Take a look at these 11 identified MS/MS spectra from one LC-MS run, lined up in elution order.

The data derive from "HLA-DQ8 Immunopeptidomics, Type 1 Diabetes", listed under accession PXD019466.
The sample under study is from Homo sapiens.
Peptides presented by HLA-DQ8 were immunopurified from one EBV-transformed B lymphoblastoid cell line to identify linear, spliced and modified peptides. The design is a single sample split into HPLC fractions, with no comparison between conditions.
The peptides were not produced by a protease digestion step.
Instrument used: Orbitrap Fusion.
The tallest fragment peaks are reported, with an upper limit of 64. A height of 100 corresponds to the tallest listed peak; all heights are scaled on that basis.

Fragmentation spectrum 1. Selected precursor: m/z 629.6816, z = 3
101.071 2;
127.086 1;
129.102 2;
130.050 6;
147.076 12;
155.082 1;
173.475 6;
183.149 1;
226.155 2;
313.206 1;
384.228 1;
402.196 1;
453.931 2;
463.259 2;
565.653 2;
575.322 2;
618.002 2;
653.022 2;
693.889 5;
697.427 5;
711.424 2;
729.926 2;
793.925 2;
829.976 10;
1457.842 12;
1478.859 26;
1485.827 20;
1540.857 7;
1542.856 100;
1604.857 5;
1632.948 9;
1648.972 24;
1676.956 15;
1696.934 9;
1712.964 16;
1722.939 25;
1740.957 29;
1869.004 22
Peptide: GPKPLFRRM(ox)SSLVGPTQ
Reliability: 0.90
Modified residues: oxidation on M9 | Calculated monoisotopic mass: 1886.0196 Da | Taxon: Homo sapiens | Precursor neutral mass: 1886.023 Da
Fragment matches: immonium Q (101.071) | a(2) (127.086) | y(1)-NH3 (130.050) | y(1) (147.076) | b(2) (155.082) | internal PK (226.155) | y(4) (402.196) | b(12)++ (693.889) | y(14)-H2O++ (793.925) | a(13) (1457.842) | b(14)-CH4SO (1478.859) | b(13) (1485.827) | y(14)-CH4SO (1540.857) | b(14) (1542.856) | y(14) (1604.857) | b(16)-CH4SO (1676.956) | a(16) (1712.964) | b(16)-H2O (1722.939) | b(16) (1740.957)

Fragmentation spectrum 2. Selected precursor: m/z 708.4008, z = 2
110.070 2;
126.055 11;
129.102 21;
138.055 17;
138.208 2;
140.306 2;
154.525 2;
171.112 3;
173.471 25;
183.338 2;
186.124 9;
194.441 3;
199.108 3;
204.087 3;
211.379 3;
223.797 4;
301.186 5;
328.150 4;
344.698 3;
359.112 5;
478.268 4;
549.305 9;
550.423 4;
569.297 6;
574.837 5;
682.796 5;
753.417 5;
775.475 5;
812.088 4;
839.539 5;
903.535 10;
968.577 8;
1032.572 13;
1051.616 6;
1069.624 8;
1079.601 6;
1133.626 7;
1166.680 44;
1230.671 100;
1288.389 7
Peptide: GKPTEGALIALAM(ox)K
Reliability: 0.99
Modified residues: oxidation on M13 | Calculated monoisotopic mass: 1414.7854 Da | Taxon: Homo sapiens | Precursor neutral mass: 1414.787 Da
Fragment matches: y(1)-H2O (129.102) | internal PT-CO (171.112) | b(2) (186.124) | internal PT (199.108) | y(3)-CH4SO (301.186) | internal PTE (328.150) | y(4) (478.268) | y(5) (549.305) | y(7) (775.475) | y(9)-CH4SO (839.539) | y(9) (903.535) | y(10)-CH4SO (968.577) | y(10) (1032.572) | b(11) (1051.616) | y(11)-CH4SO (1069.624) | y(11) (1133.626) | y(12)-CH4SO (1166.680) | y(12) (1230.671)

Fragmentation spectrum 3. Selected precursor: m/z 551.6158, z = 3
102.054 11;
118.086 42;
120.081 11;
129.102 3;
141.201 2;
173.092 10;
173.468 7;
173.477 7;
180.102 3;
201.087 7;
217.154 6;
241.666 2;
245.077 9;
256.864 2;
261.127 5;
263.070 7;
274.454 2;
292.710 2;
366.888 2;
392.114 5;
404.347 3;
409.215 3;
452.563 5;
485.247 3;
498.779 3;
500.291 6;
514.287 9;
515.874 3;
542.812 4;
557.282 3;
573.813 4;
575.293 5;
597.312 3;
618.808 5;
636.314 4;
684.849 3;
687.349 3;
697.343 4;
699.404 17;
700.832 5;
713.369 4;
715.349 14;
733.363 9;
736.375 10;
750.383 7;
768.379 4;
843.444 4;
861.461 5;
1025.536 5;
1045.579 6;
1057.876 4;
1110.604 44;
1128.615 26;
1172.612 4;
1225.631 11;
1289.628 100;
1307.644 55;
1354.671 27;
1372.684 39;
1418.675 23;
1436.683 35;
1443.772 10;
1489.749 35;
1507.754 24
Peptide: EAFARGTKALM(ox)DEVV
Reliability: 0.99
Modified residues: oxidation on M11 | Calculated monoisotopic mass: 1651.8240 Da | Taxon: Homo sapiens | Precursor neutral mass: 1651.826 Da
Fragment matches: a(1) (102.054) | y(1) (118.086) | immonium F (120.081) | a(2) (173.092) | b(2) (201.087) | y(2) (217.154) | internal DE (245.077) | internal LM(ox) (261.127) | internal M(ox)D (263.070) | internal M(ox)DE (392.114) | b(10)-H2O++ (514.287) | b(5)-H2O (557.282) | b(5) (575.293) | b(7)-H2O (715.349) | b(7) (733.363) | b(14)++ (768.379) | b(8)-H2O (843.444) | b(8) (861.461) | b(10) (1045.579) | b(11)-CH4SO (1128.615) | b(12)-H2O (1289.628) | b(12) (1307.644) | b(13)-CH4SO (1372.684) | b(13)-H2O (1418.675) | b(13) (1436.683)

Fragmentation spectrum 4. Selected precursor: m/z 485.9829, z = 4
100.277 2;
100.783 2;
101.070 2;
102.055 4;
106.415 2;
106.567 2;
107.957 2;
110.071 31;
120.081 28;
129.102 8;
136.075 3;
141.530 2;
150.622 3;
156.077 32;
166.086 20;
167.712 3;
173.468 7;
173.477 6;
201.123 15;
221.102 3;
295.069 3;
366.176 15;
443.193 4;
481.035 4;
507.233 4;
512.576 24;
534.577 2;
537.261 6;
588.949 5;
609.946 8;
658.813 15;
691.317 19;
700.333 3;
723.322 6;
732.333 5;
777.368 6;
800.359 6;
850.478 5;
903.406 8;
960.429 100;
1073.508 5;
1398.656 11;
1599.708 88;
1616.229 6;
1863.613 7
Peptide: IDIHM(ox)NQIGFEREWH
Reliability: 0.90
Modified residues: oxidation on M5 | Calculated monoisotopic mass: 1939.8999 Da | Taxon: Homo sapiens | Precursor neutral mass: 1939.902 Da
Fragment matches: immonium Q (101.070) | immonium E (102.055) | immonium H (110.071) | immonium F (120.081) | y(1) (156.077) | a(2) (201.123) | internal DIH (366.176) | y(8)++ (537.261) | y(14)+++ (609.946) | y(12)++ (800.359) | y(6) (903.406) | y(7) (960.429) | y(8) (1073.508) | y(11)-CH4SO (1398.656) | y(12) (1599.708)

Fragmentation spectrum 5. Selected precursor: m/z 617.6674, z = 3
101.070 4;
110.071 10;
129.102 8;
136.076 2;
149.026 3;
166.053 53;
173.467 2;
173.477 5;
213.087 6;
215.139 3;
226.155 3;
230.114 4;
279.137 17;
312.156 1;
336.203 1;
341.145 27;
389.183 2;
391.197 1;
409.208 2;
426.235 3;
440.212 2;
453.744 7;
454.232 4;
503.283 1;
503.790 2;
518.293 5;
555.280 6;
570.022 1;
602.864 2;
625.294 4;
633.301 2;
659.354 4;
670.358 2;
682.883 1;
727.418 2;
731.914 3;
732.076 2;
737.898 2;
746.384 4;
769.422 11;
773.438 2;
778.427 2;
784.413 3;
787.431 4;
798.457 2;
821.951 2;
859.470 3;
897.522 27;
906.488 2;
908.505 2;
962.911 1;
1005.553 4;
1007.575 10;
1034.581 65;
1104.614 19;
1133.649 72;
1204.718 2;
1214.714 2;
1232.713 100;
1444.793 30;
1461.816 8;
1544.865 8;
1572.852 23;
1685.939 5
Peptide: KPPQYIAVHVVPDQLM(ox)
Reliability: 0.99
Modified residues: oxidation on M16 | Calculated monoisotopic mass: 1849.9760 Da | Taxon: Homo sapiens | Precursor neutral mass: 1849.980 Da
Fragment matches: immonium Q (101.070) | immonium H (110.071) | immonium Y (136.076) | y(1) (166.053) | internal PD (213.087) | y(2)-CH4SO (215.139) | b(2) (226.155) | y(2) (279.137) | internal VPD (312.156) | internal VHV (336.203) | internal PDQ (341.145) | y(3)-H2O (389.183) | internal VPDQ (440.212) | internal PDQL (454.232) | y(5)-CH4SO (555.280) | internal PPQYIA (670.358) | b(6) (727.418) | b(7) (798.457) | b(8) (897.522) | b(9) (1034.581) | b(10) (1133.649) | a(11) (1204.718) | b(11)-H2O (1214.714) | b(11) (1232.713) | b(13) (1444.793) | a(14) (1544.865) | b(14) (1572.852) | b(15) (1685.939)

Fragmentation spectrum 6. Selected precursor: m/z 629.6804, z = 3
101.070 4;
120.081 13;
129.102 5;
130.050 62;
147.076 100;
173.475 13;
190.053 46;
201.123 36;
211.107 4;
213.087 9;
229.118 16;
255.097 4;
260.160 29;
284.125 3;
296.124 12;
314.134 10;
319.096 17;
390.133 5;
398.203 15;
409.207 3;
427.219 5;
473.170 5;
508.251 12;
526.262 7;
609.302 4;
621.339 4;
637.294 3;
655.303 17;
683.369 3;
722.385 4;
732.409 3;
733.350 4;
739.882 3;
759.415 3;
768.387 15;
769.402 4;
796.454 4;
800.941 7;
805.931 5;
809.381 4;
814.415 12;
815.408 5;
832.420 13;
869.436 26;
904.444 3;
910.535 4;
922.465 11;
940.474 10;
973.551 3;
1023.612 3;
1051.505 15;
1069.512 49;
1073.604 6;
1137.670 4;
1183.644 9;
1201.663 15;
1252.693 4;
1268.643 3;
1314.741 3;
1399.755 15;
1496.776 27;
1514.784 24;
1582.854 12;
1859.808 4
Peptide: EVFDNKVKIQPDTIIQ
Reliability: 0.99
Modified residues: none | Calculated monoisotopic mass: 1886.0149 Da | Taxon: Homo sapiens | Precursor neutral mass: 1886.019 Da
Fragment matches: immonium Q (101.070) | immonium F (120.081) | y(1)-NH3 (130.050) | y(1) (147.076) | a(2) (201.123) | b(2)-H2O (211.107) | internal PD (213.087) | b(2) (229.118) | y(2) (260.160) | internal PDT-H2O (296.124) | internal PDT (314.134) | internal PDTI (427.219) | b(6) (733.350) | b(14)-NH3++ (805.931) | b(7) (832.420) | b(9) (1073.604) | b(10)-H2O (1183.644) | b(10) (1201.663) | b(13)-H2O (1496.776) | b(13) (1514.784)

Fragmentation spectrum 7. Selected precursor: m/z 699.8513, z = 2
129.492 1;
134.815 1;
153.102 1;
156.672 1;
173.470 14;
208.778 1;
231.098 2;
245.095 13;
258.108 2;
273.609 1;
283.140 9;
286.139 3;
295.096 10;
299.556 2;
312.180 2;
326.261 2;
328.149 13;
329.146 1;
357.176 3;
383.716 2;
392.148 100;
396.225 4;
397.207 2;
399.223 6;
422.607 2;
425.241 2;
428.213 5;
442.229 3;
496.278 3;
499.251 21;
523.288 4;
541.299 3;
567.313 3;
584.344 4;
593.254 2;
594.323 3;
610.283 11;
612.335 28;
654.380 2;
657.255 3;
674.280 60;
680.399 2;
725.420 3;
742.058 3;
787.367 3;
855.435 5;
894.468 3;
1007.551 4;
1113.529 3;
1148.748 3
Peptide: IGLDAAALPGQPM(ox)E
Reliability: 0.90
Modified residues: oxidation on M13 | Calculated monoisotopic mass: 1397.6861 Da | Taxon: Homo sapiens | Precursor neutral mass: 1397.688 Da
Fragment matches: b(2)-H2O (153.102) | y(2)-CH4SO (231.098) | internal PM(ox) (245.095) | internal DAA (258.108) | internal PGQ (283.140) | internal GLD (286.139) | y(2) (295.096) | y(3)-CH4SO (328.149) | internal DAAA (329.146) | internal GLDA (357.176) | y(3) (392.148) | internal LPGQ (396.225) | b(4) (399.223) | b(6)-H2O (523.288) | b(6) (541.299) | b(7)-H2O (594.323) | y(6)-CH4SO (610.283) | b(7) (612.335) | y(6)-NH3 (657.255) | y(6) (674.280) | b(8) (725.420) | y(7) (787.367) | b(11) (1007.551)

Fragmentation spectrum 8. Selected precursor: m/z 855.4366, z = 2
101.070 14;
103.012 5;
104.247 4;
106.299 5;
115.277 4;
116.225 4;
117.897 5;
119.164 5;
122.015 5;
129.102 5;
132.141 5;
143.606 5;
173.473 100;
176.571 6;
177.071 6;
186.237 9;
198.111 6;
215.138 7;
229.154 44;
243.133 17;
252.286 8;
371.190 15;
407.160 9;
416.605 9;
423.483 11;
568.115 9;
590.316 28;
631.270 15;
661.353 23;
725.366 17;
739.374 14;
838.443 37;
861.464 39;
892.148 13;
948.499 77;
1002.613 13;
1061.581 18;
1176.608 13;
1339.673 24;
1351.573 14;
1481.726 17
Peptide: LEQYDLSSLAKSEGGL
Reliability: 0.99
Modified residues: none | Calculated monoisotopic mass: 1708.8519 Da | Taxon: Homo sapiens | Precursor neutral mass: 1708.859 Da
Fragment matches: immonium Q (101.070) | a(2) (215.138) | b(2) (243.133) | b(3) (371.190) | y(6) (590.316) | b(5)-H2O (631.270) | y(7) (661.353) | y(14)-H2O++ (725.366) | y(9) (861.464) | y(10) (948.499) | y(11) (1061.581) | y(12) (1176.608) | y(13) (1339.673)

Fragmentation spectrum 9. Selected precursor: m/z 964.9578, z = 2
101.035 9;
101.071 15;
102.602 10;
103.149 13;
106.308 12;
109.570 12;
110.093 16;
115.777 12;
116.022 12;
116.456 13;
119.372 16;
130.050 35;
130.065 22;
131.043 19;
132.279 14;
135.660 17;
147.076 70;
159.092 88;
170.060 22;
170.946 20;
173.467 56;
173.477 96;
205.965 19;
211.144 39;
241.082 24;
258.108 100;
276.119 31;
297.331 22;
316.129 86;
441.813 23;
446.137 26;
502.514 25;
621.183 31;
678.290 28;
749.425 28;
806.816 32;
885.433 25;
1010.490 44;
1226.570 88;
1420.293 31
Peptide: LPLPQEAGGM(ox)SELQWEQ
Reliability: 0.90
Modified residues: oxidation on M10 | Calculated monoisotopic mass: 1927.8986 Da | Taxon: Homo sapiens | Precursor neutral mass: 1927.901 Da
Fragment matches: immonium Q (101.071) | y(1)-NH3 (130.050) | y(1) (147.076) | immonium W (159.092) | b(2) (211.144) | y(2)-H2O (258.108) | y(2) (276.119) | internal WE (316.129) | b(7) (749.425) | b(10) (1010.490) | b(12) (1226.570)

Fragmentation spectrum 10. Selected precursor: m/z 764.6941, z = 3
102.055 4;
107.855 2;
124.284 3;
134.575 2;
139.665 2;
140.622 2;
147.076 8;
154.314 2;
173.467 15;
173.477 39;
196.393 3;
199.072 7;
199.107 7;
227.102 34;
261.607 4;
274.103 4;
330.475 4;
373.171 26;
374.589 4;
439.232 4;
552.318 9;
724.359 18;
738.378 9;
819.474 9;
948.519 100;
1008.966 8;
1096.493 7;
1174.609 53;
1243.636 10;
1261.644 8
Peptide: LPPPFPGLEPESEGAAGGSEPEAG
Reliability: 0.90
Modified residues: none | Calculated monoisotopic mass: 2291.0594 Da | Taxon: Homo sapiens | Precursor neutral mass: 2291.060 Da
Fragment matches: immonium E (102.055) | y(2) (147.076) | internal EP-CO (199.107) | internal EP (227.102) | internal SEG (274.103) | y(4) (373.171) | internal PPPF (439.232) | b(5) (552.318) | b(8) (819.474) | b(9) (948.519) | b(11) (1174.609) | b(12)-H2O (1243.636) | b(12) (1261.644)

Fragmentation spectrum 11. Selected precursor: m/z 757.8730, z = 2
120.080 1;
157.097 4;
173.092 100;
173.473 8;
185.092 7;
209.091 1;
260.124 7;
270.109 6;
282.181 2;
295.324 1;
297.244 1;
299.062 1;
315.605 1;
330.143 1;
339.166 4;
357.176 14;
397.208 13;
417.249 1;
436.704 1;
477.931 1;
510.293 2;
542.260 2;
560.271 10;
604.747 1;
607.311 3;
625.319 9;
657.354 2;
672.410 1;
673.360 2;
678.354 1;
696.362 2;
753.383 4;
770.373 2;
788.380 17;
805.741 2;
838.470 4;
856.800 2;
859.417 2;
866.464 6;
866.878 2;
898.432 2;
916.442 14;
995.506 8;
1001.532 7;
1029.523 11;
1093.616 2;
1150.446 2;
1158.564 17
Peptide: YPALDLDAGLEPSPG
Reliability: 0.99
Modified residues: none | Calculated monoisotopic mass: 1513.7300 Da | Taxon: Homo sapiens | Precursor neutral mass: 1513.731 Da
Fragment matches: internal PS-CO (157.097) | y(2) (173.092) | internal PS (185.092) | y(3) (260.124) | internal PAL (282.181) | y(4)-H2O (339.166) | y(4) (357.176) | internal PALD (397.208) | internal PALDL (510.293) | b(5)-H2O (542.260) | b(5) (560.271) | internal PALDLD (625.319) | b(6) (673.360) | b(7)-H2O (770.373) | b(7) (788.380) | b(8) (859.417) | b(9)-H2O (898.432) | b(9) (916.442) | a(10) (1001.532) | b(10) (1029.523) | b(11) (1158.564)